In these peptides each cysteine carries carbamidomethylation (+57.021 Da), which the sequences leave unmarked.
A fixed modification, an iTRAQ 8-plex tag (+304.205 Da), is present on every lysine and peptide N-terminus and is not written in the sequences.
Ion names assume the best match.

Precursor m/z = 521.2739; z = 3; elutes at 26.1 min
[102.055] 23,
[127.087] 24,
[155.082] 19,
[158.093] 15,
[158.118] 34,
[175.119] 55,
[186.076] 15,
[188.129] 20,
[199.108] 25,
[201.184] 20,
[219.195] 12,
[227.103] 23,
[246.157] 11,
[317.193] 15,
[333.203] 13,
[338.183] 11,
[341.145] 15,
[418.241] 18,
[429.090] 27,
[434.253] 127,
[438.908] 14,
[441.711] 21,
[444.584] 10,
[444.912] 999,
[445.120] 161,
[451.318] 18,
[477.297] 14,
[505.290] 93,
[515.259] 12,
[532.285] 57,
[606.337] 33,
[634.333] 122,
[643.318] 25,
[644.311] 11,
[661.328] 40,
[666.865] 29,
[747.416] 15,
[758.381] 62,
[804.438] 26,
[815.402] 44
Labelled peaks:
- immonium E, 102.06
- y1-NH3+, 158.09
- y1+, 175.12
- y2+, 246.16
- y3+, 317.19
- int(PEN), 341.15
- y4+, 418.24
- b1+, 434.25
- a2+, 477.30
- b2+, 505.29
- y5+, 532.29
- a3+, 606.34
- b3+, 634.33
- y6-H2O+, 643.32
- y6-H2O+ iso1, 644.31
- y6+, 661.33
- b4+, 747.42
- y7+, 758.38
- b5+, 804.44
- y8+, 815.40
Top candidate: EAELGPENTAAR
Assignment confidence: 0.99
Modified residues: only the fixed ones; Chemical formula: C58[13C]7H108N19[15N]O24; Explained intensity: 35%; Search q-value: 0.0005; Residues the ladder does not order: none

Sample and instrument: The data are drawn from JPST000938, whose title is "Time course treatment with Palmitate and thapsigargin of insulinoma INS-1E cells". In terms of species, the sample is from Rattus rattus. Recorded for this sample: material: INS-1E insulinoma cells; strain: INS-1E. Cleaved with trypsin. Peptides were fragmented with HCD and the spectra were recorded on LTQ Orbitrap Velos.